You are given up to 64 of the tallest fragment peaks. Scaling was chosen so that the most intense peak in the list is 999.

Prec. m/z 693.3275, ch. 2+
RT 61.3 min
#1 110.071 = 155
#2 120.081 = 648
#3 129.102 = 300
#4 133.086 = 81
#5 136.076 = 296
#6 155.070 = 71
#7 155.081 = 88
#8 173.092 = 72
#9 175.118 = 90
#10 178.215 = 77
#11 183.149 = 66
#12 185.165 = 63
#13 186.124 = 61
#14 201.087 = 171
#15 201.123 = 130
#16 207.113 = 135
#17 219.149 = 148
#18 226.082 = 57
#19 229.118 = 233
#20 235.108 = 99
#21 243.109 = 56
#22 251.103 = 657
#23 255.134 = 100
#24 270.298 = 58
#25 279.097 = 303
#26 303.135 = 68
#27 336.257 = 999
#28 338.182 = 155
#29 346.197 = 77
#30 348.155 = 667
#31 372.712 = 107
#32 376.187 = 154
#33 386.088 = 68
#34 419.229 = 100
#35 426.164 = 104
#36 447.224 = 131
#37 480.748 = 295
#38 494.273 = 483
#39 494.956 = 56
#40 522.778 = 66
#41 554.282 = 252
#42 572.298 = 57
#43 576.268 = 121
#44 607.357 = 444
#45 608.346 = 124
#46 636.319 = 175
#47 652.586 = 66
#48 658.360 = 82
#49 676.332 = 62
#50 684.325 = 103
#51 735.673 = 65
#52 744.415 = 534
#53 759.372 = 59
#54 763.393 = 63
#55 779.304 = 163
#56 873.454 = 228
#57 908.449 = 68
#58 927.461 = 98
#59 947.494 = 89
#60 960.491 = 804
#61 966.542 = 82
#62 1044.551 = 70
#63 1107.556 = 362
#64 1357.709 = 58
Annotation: {"y8": 960.491, "a2": 251.103, "F immonium": 120.081, "y6": 744.415, "y4": 494.273, "y5": 607.357, "y9": 1107.556, "b2": 279.097, "Y immonium": 136.076, "y8++": 480.748, "y9++": 554.282, "y7": 873.454, "b6": 779.304, "H immonium": 110.071, "y2": 338.182, "int. FS-CO": 207.113, "y6++": 372.712, "b3": 426.164, "prec-H2O++": 684.325, "int. FS": 235.108, "y1": 175.118}
First choice: DYFSEHLGVYR
Estimated probability: 99%
Close rivals: none in contention
Modifications: none; Precursor error: -0.5 ppm; Intensity explained: 54%; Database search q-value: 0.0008; Protein: N-terminal EF-hand calcium-binding protein 3 (NECAB3, Q96P71); Organism: Homo sapiens

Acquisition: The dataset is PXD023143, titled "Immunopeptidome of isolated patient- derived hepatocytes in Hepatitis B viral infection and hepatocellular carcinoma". The sample was taken from Homo sapiens. Conditions of this sample: extract: HLA-I bound peptides (immunoprecipitation). Prep note: protease digestion skipped. Tandem mass spectra were obtained on Orbitrap Fusion Lumos by means of HCD fragmentation.